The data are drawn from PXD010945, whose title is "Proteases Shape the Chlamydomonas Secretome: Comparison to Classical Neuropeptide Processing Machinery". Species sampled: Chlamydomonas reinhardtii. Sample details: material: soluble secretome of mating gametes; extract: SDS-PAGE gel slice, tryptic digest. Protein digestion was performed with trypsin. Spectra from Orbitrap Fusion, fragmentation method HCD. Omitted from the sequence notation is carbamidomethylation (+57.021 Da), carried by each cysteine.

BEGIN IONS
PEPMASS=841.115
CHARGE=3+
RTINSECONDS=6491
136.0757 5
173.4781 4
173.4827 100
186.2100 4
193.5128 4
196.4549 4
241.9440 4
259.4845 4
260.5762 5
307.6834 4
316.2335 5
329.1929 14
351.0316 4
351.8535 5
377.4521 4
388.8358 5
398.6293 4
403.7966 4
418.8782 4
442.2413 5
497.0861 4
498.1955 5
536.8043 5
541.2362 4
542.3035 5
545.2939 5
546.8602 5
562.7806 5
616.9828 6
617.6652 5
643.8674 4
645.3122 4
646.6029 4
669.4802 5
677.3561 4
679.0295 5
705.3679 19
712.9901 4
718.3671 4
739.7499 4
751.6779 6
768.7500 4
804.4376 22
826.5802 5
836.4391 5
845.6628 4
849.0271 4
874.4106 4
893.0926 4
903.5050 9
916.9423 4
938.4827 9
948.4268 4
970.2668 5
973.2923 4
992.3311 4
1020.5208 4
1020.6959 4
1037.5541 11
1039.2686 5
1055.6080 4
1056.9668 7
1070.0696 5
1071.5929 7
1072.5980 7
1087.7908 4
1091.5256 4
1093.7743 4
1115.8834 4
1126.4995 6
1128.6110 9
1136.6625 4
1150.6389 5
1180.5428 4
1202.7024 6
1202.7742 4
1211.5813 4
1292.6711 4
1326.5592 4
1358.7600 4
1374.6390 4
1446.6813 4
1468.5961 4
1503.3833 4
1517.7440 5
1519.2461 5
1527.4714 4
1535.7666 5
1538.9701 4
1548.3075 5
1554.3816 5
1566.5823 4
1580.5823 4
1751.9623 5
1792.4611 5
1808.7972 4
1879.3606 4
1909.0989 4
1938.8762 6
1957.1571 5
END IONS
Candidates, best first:
  AGLLNHFNAVLNEGPAVVYNVPGR, probability 90%
Mods: none
Formula: C114H177N33O32
Share of listed intensity explained: 21%
Residues whose order the peaks leave open: A1-A9, N12-E13, P15-A16, N20-V21, P22-R24
Labelled peaks: y3 at 329.19; y5 at 542.30; y6 at 705.37; y7 at 804.44; y8 at 903.51; y10 at 1071.59; y11 at 1128.61; b9 at 938.48; b10 at 1037.55; b11 at 1150.64; y13-H2O++ at 677.36; b10-NH3 at 1020.52; Y immonium at 136.08; y10 13C at 1072.60